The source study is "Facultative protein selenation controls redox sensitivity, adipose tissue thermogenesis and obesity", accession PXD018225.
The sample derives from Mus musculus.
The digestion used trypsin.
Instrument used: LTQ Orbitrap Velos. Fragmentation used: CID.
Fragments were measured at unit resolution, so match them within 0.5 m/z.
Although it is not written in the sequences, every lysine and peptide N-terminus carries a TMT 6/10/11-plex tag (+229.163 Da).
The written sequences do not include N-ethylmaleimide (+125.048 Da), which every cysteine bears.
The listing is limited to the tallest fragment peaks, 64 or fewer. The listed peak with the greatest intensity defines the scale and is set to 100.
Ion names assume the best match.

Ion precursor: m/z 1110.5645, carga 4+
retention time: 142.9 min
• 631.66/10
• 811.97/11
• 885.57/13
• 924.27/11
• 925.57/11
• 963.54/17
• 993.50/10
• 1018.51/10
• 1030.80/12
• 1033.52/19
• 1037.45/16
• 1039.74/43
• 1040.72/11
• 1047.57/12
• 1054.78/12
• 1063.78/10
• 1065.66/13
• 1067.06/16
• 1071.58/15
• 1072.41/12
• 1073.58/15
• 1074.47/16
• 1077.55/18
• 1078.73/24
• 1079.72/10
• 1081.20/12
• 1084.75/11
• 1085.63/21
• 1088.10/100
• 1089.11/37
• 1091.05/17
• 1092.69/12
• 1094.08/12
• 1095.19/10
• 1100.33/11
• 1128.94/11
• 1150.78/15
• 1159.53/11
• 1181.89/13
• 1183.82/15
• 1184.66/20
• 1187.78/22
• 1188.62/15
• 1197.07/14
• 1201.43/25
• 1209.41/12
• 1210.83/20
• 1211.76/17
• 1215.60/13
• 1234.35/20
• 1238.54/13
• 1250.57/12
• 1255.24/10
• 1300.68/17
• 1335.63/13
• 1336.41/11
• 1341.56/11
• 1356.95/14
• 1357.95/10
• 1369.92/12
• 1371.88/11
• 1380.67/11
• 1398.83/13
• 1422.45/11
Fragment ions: 924.27 y8, 1037.45 y9, 1209.41 y11, 1054.78 y20^2, 1335.63 y25^2, 811.97 b13^2, 885.57 b14^2, 1039.74 b27^3
Match: AALPS(fo)HVVTM(ox)LDNFPTNLHPMSQLSAAITALNSESNFAR, 20%; else AALPSHVVT(fo)M(ox)LDNFPTNLHPMSQLSAAITALNSESNFAR, 10%